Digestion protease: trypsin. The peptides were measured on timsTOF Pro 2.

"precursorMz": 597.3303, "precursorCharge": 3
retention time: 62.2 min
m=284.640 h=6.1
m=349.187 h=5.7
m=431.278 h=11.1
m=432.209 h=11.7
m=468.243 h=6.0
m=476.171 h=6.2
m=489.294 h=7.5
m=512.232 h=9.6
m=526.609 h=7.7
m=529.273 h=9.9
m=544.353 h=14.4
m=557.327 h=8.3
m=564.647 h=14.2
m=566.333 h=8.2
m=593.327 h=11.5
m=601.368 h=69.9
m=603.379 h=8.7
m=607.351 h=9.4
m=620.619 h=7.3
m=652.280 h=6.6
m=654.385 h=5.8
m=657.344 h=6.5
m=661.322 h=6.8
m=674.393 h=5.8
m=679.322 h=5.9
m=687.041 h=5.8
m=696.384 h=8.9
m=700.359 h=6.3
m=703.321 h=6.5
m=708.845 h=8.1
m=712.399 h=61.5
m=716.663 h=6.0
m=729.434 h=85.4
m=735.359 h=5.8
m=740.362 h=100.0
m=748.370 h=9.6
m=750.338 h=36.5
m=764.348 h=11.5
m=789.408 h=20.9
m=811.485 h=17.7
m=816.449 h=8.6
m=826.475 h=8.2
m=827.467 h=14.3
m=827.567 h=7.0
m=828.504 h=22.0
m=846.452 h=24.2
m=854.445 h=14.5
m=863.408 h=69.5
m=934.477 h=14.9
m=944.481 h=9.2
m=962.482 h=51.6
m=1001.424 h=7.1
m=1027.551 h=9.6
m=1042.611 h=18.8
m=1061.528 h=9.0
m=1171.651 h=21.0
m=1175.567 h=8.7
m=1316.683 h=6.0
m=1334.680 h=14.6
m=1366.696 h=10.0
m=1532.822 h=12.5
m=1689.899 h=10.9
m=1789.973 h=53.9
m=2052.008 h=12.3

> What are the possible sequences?
  VLDKYEDVVQGLQKR, probability 99%

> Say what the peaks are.
| m/z | ion |
|---|---|
| 431.278 | y3 |
| 432.209 | b7++ |
| 526.609 | y13+++ |
| 544.353 | y4 |
| 601.368 | y5 |
| 712.399 | y6-NH3 |
| 729.434 | y6 |
| 789.408 | y13++ |
| 811.485 | y7-NH3 |
| 828.504 | y7 |
| 863.408 | b7 |
| 944.481 | b8-H2O |
| 962.482 | b8 |
| 1042.611 | y9 |
| 1171.651 | y10 |
| 1316.683 | y11-H2O |
| 1334.680 | y11 |
| 1789.973 | p |